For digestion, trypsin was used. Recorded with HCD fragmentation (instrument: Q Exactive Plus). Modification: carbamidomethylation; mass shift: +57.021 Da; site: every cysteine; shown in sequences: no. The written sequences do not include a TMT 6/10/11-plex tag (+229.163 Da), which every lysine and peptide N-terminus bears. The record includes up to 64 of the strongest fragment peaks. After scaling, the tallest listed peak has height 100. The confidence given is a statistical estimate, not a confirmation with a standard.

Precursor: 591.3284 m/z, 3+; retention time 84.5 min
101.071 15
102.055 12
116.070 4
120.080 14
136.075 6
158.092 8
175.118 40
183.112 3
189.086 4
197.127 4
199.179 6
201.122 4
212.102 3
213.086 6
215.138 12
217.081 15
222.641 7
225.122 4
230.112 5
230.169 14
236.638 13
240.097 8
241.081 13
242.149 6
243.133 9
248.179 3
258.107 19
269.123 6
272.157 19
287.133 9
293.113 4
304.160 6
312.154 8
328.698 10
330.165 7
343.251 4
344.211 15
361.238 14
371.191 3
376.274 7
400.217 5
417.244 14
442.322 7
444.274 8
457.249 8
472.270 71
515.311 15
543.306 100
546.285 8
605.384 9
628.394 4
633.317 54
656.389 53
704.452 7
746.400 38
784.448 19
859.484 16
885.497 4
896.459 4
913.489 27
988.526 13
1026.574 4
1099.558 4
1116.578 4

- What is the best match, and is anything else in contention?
  NQALQELISELER
Certainty: very high, 99%

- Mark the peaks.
  543.306,b3
472.270,b2
633.317,y5
656.389,b4
175.118,y1
746.400,y6
913.489,b6
784.448,b5
258.107,internal-QE
859.484,y7
101.071,imm(Q)
515.311,a3
344.211,b1
217.081,internal-SE
230.169,tag ion
417.244,y3
988.526,y8
215.138,internal-EL-CO
102.055,imm(E)
243.133,internal-EL
287.133,y2-NH3
444.274,a2
240.097,internal-QE-H2O
546.285,y4
312.154,internal-ISE-H2O
158.092,y1-NH3
330.165,internal-ISE
304.160,y2
242.149,internal-LQ
400.217,y3-NH3
230.112,internal-QE-CO
628.394,a4
189.086,internal-SE-CO
225.122,internal-EL-H2O
1026.574,b7
1099.558,y9-NH3
885.497,a6
1116.578,y9
201.122,internal-IS
896.459,b6-NH3
183.112,internal-IS-H2O
371.191,internal-LQE